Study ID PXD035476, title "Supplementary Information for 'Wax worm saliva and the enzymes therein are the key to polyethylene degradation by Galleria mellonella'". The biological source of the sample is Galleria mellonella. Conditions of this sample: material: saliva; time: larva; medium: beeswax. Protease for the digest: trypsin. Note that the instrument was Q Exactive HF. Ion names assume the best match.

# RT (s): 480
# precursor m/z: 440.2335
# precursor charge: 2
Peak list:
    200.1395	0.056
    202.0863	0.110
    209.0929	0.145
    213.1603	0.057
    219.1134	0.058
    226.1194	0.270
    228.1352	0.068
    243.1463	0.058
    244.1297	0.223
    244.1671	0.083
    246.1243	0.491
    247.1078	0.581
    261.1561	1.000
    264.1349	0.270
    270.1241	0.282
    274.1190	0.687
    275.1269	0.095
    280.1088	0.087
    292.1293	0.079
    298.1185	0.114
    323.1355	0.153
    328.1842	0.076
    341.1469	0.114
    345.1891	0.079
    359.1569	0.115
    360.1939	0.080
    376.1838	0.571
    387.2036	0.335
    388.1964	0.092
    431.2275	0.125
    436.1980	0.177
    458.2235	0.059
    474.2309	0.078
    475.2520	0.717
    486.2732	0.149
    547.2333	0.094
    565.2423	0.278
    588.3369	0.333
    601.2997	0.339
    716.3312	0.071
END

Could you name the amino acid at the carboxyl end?
K, lysine.

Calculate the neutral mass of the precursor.
878.452 Da. Working: subtract the proton mass 1.00728 from the m/z, then multiply by 2.

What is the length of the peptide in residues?
Peptide length = 7 residues.

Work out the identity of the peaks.
261.1561 (y2); 376.1838 (y3); 475.2520 (y4); 588.3369 (y5); 292.1293 (b2); 243.1463 (y2-H2O); 244.1297 (y2-NH3); 359.1569 (y3-NH3); 458.2235 (y4-NH3); 274.1190 (b2-H2O); 387.2036 (b3-H2O); 486.2732 (b4-H2O); 601.2997 (b5-H2O); 716.3312 (b6-NH3); 264.1349 (a2); 431.2275 (p-H2O^2+); 213.1603 (IV internal)

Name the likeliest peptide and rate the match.
QYIVDNK
Match confidence: 98%
Other contenders: none

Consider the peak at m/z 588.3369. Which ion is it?
m/z 588.3369 = y5; the last 5 residues (IVDNK), charge 1+.

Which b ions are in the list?
b2.

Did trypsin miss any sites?
None present.

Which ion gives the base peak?
Peak m/z 261.1561 -> y2: the last 2 residues (NK), charge 1+.